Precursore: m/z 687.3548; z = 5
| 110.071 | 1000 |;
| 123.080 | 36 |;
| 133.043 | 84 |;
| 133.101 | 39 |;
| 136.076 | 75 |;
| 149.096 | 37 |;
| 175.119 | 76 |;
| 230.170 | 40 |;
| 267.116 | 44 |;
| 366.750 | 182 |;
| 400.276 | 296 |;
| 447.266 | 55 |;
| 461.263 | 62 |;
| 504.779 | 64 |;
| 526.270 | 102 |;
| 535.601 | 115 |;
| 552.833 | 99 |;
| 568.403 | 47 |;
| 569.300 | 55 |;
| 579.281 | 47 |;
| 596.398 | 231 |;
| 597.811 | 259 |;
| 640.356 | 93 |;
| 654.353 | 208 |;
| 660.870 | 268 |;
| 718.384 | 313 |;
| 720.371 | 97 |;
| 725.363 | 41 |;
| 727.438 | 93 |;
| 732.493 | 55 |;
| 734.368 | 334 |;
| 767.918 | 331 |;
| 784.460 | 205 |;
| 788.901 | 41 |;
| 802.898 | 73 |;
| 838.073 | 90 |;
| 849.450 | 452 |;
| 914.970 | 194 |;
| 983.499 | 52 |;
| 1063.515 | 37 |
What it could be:
- (tmt)-GIPVMGHSEGIC(cam)HMYVDSEASVDK(tmt)VTR, 0.99
Modified residues: a TMT 6/10/11-plex tag on the N-terminus, carbamidomethylation on C12 and a TMT 6/10/11-plex tag on K24
Bond coverage: 18 of 26
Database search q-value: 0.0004
Protein match: Delta-1-pyrroline-5-carboxylate synthase (Aldh18a1, Q9Z110)
Protein positions: 573-599
Precursor neutral mass: 3431.738 Da
Marked peaks:
ion	m/z
imm. H	110.07
y(13)^2+	849.45
b(12)^2+	734.37
y(12)^2+	767.92
y(11)^2+	718.38
b(2)	400.28
y(10)^2+	660.87
b(10)^2+	597.81
b(4)	596.40
b(11)^2+	654.35
b(6)	784.46
y(14)^2+	914.97
y(4)^2+	366.75
b(13)^3+	535.60
y(8)^2+	552.83
b(5)	727.44
y(20)^3+	838.07
imm. C(cam)	133.04
y(1)	175.12
imm. Y	136.08
b(13)^2+	802.90
b(8)^2+	504.78
b(7)^2+	461.26
b(9)^2+	569.30
y(4)	732.49
y(15)^2+	983.50
a(4)	568.40
b(14)^3+	579.28
b(12)-H2O^2+	725.36
tag ion	230.17
y(16)^2+	1063.52

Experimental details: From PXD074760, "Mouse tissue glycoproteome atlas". The sample material stems from Mus musculus. Recorded for this sample: strain: C57BL/6N; material: small intestine; extract: glycopeptide enriched (ZIC-HILIC); sex: 5 male and 5 female mice plus pooled reference in one TMT set. The digestion used trypsin. Measured on Orbitrap Exploris 240 (HCD).